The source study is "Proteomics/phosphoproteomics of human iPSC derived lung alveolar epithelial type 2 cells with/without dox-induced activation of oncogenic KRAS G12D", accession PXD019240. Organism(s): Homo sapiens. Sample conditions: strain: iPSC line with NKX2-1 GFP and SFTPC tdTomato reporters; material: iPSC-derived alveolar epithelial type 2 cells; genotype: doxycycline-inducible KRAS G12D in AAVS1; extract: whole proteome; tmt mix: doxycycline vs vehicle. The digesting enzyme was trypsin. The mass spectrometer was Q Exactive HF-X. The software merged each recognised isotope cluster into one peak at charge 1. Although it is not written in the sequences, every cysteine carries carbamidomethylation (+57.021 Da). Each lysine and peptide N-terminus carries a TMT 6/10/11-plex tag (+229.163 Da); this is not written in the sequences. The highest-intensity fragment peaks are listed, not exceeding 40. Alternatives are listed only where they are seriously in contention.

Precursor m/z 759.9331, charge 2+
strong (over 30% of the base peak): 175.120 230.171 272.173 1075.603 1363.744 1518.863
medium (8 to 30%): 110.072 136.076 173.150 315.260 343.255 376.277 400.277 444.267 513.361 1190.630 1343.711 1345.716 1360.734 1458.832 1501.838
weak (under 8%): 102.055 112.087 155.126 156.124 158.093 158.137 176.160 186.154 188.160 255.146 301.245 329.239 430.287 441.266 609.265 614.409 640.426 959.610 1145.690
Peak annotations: y1 +R 175.120 | y6 1075.603 | y7 +D 1190.630 | b1 +V 329.239 | b2 +D 444.267 | y1-NH3 158.093 | a1 301.245 | precursor 1518.863 | imm(R-NH3) 112.087 | tag ion 230.171
Potential peptides:
- VDKWWGNR (prob. 90%)
Modified residues: only the fixed ones | Share of listed intensity explained: 46% | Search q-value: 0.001 | Source protein: Large ribosomal subunit protein uL6 (RPL9, P32969) | Organism: Homo sapiens